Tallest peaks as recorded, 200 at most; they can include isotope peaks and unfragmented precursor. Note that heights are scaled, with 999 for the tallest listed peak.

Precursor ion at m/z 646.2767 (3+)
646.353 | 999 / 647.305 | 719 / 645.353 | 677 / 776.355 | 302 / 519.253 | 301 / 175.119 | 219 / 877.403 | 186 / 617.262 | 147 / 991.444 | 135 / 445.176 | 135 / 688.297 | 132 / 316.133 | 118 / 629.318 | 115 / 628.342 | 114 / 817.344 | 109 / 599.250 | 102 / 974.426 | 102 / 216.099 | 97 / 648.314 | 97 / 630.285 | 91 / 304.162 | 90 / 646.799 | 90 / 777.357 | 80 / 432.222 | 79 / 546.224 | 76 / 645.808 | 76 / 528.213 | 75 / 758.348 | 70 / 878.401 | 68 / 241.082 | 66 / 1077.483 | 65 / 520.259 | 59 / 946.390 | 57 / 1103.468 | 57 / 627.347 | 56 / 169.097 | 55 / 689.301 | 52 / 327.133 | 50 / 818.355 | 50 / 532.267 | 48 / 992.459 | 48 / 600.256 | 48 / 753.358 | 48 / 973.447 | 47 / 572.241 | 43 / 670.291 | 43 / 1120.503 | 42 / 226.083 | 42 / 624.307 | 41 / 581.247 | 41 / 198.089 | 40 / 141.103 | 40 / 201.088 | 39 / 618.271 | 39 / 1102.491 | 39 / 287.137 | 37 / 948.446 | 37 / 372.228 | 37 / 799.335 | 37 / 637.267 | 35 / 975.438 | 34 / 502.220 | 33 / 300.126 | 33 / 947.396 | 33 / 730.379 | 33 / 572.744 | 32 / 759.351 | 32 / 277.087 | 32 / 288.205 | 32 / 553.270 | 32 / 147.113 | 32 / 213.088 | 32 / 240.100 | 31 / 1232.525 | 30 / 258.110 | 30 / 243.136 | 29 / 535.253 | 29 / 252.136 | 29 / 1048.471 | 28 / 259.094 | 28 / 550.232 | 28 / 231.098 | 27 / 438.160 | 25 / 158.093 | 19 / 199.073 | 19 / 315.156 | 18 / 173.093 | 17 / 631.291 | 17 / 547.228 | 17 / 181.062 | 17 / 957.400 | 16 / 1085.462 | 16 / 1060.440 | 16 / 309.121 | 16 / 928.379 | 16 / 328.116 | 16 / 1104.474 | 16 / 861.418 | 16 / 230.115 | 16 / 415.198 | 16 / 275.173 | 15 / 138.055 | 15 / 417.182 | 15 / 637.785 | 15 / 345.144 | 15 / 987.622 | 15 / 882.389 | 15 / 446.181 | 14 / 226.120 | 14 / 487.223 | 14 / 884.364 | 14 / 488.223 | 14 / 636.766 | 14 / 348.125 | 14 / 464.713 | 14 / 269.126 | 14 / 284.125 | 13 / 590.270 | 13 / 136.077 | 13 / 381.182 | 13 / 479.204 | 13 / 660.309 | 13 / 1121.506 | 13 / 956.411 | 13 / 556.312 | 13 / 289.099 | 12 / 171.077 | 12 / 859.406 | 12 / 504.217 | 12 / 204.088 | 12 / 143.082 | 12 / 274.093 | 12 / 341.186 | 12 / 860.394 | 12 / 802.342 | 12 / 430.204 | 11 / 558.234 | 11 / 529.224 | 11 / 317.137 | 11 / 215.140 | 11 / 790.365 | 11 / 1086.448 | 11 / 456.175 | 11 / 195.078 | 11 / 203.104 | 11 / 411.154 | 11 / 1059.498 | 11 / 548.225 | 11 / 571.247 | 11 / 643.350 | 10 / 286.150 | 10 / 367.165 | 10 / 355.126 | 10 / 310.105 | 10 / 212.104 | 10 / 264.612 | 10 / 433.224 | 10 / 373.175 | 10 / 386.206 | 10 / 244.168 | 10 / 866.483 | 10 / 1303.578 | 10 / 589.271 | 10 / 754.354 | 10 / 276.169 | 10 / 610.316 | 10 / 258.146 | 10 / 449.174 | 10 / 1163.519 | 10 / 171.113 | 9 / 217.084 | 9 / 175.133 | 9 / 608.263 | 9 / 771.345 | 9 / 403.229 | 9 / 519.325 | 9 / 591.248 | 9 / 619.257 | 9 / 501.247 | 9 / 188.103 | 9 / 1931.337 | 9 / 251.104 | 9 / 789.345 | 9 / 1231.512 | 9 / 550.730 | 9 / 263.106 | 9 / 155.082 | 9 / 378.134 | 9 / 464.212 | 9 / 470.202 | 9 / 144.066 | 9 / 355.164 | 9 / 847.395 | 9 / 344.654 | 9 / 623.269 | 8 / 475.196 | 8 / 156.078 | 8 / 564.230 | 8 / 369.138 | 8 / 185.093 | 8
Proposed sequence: PAM[Oxidation]ETAAEENTEQSQER
Estimated confidence: 99%
Chemical formula: C75H121N23O35S | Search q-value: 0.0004 | Species: Mus musculus
Peak identities: a2 at 141.103 | int AA at 143.082 | int TA-H2O at 155.082 | y1-NH3 at 158.093 | b2 at 169.097 | int TA at 173.093 | y1 at 175.119 | int NT-CO at 188.103 | int NT-H2O at 198.089 | int AE at 201.088 | int ET-CO at 203.104 | int ET-H2O at 213.088 | int NT at 216.099 | int EQ-CO at 230.115 | int ET at 231.098 | int EQ-H2O at 240.100 | int EE-H2O at 241.082 | b3-CH4SO at 252.136 | int EQ at 258.110 | int EE at 259.094 | int M[Oxidation]E at 277.087 | y2-H2O at 286.150 | y2-NH3 at 287.137 | y2 at 304.162 | y5-H2O 2+ at 315.156 | b3 at 316.133 | b3 isotope at 317.137 | int ENT-H2O at 327.133 | int ENT at 345.144 | int AM[Oxidation]E at 348.125 | int ETAA at 373.175 | int M[Oxidation]ET at 378.134 | y3-NH3 at 415.198 | a4 at 417.182 | y7-H2O 2+ at 430.204 | y3 at 432.222 | y3 isotope at 433.224 | b4 at 445.176 | b4 isotope at 446.181 | int AM[Oxidation]ET at 449.174 | y8-H2O 2+ at 487.223 | y4-H2O at 501.247 | y4 at 519.253 | y4 isotope at 520.259 | b5-H2O at 528.213 | b5 at 546.224 | b5 isotope at 547.228 | b6-H2O at 599.250 | b6-H2O isotope at 600.256 | b6 at 617.262 | b6 isotope at 618.271 | y5-NH3 at 630.285 | y5-NH3 isotope at 631.291 | b7-H2O at 670.291 | b7 at 688.297 | b7 isotope at 689.301 | y6-H2O at 758.348 | y6-H2O isotope at 759.351 | y6 at 776.355 | y6 isotope at 777.357 | a8 at 789.345 | b8-H2O at 799.335 | y14-H2O 2+ at 802.342 | b8 at 817.344 | y7 at 877.403 | y7 isotope at 878.401 | b9-CH4SO at 882.389 | b9-H2O at 928.379 | b9 at 946.390 | b9 isotope at 947.396 | y8-NH3 at 974.426 | y8-NH3 isotope at 975.438 | y8 at 991.444 | y9-NH3 at 1103.468 | y9-NH3 isotope at 1104.474 | y10-H2O at 1231.512

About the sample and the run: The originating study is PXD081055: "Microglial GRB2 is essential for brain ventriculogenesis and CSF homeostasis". Sample species: Mus musculus. Sample conditions: material: whole brain; genotype: wild type (Grb2 fl/fl control). Peptides were produced with trypsin as the protease. Mass spectrometer Q Exactive Plus, fragmentation HCD.